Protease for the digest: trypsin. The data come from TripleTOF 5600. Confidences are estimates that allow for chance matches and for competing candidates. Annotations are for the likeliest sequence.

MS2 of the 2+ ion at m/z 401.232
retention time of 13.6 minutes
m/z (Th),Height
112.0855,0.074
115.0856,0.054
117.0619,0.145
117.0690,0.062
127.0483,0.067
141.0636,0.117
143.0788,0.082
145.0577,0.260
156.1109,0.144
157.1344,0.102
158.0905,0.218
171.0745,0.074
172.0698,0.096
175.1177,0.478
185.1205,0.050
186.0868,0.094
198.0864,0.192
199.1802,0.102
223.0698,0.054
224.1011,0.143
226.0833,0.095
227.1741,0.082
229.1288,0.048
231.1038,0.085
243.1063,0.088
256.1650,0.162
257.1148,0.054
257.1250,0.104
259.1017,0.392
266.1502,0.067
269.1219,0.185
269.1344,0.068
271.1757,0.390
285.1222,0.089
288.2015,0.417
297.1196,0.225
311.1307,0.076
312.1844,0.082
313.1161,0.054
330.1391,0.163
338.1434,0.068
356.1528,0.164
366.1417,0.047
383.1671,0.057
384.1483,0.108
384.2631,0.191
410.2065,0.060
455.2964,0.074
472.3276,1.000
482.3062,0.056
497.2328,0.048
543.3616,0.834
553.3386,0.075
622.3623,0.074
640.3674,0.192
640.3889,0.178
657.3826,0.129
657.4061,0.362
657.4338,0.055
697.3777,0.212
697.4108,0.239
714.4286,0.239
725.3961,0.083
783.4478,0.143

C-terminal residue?
R = arginine.

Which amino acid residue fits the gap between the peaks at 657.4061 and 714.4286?
That is a gap of 57.0225, so it matches glycine (G) (residue mass 57.0215).

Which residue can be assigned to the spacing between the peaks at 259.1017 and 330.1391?
The step is 71.0374; alanine (A) has residue mass 71.0371 and matches it.

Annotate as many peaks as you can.
175.1177  y1 +R
288.2015  y2 +L
472.3276  y4 +AL
543.3616  y5 +A
657.4061  y6 +N
714.4286  y7 +G
259.1017  b3 +SGN
330.1391  b4 +A
158.0905  y1-NH3
271.1757  y2-NH3
384.2631  y3-NH3
455.2964  y4-NH3
640.3674  y6-NH3
697.4108  y7-NH3
127.0483  b2-H2O
313.1161  b4-NH3
383.1671  b5-H2O
384.1483  b5-NH3
497.2328  b6-NH3
172.0698  int(GN)
186.0868  int(NA)
199.1802  int(LL-CO)
227.1741  int(LL)
243.1063  int(GNA)
256.1650  int(AAL)
257.1250  int(NAA)
112.0855  Imm-R-NH3

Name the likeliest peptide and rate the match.
SGNAALLR [firm, 99%]

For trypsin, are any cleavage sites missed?
No site was missed.

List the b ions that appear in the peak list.
b3 and b4.

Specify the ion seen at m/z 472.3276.
m/z 472.3276 is y4: the last 4 residues (ALLR), charge 1+.

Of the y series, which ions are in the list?
y1, y2, y4, y5, y6 and y7.